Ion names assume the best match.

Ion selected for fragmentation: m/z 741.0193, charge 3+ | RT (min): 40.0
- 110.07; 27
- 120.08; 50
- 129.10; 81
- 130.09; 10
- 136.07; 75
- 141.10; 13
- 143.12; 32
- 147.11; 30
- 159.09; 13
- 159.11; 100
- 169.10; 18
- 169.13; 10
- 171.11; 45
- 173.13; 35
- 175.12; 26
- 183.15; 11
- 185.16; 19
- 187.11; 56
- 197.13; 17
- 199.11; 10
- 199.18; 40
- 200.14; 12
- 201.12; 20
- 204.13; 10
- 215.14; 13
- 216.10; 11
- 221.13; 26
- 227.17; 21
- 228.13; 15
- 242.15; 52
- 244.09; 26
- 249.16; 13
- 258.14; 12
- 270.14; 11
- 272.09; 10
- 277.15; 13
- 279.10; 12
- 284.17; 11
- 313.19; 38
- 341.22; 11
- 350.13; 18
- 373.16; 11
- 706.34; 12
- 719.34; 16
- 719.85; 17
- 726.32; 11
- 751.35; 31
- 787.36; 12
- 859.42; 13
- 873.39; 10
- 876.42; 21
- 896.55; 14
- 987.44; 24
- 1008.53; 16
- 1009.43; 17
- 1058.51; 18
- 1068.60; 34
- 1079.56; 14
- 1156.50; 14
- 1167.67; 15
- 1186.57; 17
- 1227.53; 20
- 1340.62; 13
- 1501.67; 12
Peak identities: 147.11: y1, 284.17: y2, 859.42: y6, 1058.51: y8, 1186.57: y10, 1501.67: y13, 751.35: y13^2, 187.11: b2, 258.14: b3, 373.16: b4, 129.10: y1-H2O, 130.09: y1-NH3, 719.34: y13-CH4SO^2, 169.10: b2-H2O, 159.11: a2, 350.13: int ADY, 110.07: imm H, 120.08: imm F, 136.07: imm Y, 159.09: imm W, 719.85: y13-CH4SO^2 13C
Ranked matches:
  SVADYLAPAM(ox)GAAQWQNFHK	fairly confident, 90%
Modified residues: oxidation on M10 | Molecular formula: C100H145N27O29S | Calculated mass: 2220.0422 Da | Matched intensity: 44% | Bond coverage: 9 of 19 | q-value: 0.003 | Measured neutral mass: 2220.036 Da | Cleavage: one end was not made by the enzyme | Order not fixed by the main ion series: S1-V2, Y5-A7, P8-M10, G11-A12, A13-Q14, W15-F18

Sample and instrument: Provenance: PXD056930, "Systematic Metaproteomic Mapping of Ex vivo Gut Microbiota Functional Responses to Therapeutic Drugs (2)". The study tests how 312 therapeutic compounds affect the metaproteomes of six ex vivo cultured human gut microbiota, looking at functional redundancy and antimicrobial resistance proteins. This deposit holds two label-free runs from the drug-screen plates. The sample: organism: human gut metagenome; material: feces (ex vivo cultured gut microbiota). Digested with trypsin. Instrument: Orbitrap Exploris 480 (fragmentation by HCD).